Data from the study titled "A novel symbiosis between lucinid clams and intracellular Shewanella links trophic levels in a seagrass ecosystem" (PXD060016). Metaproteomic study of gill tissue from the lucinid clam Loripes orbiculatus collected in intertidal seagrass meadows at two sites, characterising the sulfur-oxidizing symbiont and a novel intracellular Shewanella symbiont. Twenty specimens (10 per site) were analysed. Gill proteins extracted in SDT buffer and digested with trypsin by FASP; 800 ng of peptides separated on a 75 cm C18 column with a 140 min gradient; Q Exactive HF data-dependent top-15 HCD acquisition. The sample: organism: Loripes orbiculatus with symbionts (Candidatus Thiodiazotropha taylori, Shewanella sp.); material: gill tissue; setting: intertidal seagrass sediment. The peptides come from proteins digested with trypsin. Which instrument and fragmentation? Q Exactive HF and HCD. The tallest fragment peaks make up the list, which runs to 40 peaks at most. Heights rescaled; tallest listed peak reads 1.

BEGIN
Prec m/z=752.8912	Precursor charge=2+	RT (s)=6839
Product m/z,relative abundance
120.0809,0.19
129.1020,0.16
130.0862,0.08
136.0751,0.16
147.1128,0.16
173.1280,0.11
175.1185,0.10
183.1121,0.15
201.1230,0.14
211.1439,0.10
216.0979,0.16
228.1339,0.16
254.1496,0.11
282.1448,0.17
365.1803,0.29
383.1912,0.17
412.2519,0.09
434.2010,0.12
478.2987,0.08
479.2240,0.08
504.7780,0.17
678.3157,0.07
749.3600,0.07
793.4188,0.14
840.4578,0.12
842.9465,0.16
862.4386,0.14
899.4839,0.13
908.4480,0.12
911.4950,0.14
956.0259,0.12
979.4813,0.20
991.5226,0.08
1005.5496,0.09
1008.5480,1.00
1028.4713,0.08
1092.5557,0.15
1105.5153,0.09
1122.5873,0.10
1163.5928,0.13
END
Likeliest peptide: [-17.0265]-QAVTNPANTFFAIK 0.99
Modifications: cyclisation to pyroglutamate on the N-terminus | Chemical formula: C70H105N17O20 | Mass error: -2.9 ppm | Explained intensity: 62% | Bonds covered: 7 of 13 | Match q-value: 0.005 | Precursor neutral mass: 1503.768 Da | Residues whose order the peaks leave open: Q1-V3, N8-F10, F11-I13
Peaks accounted for:
  120.0809 imm. F
  129.1020 y1-H2O
  130.0862 y1-NH3
  147.1128 y1
  173.1280 VT-CO internal
  183.1121 VT-H2O internal
  201.1230 VT internal
  216.0979 TN internal
  254.1496 a3
  282.1448 b3
  365.1803 b4-H2O
  383.1912 b4
  434.2010 ANTF internal
  478.2987 y4
  479.2240 b5-H2O
  504.7780 y9^2
  840.4578 y7
  911.4950 y8
  991.5226 y9-NH3
  1008.5480 y9
  1122.5873 y10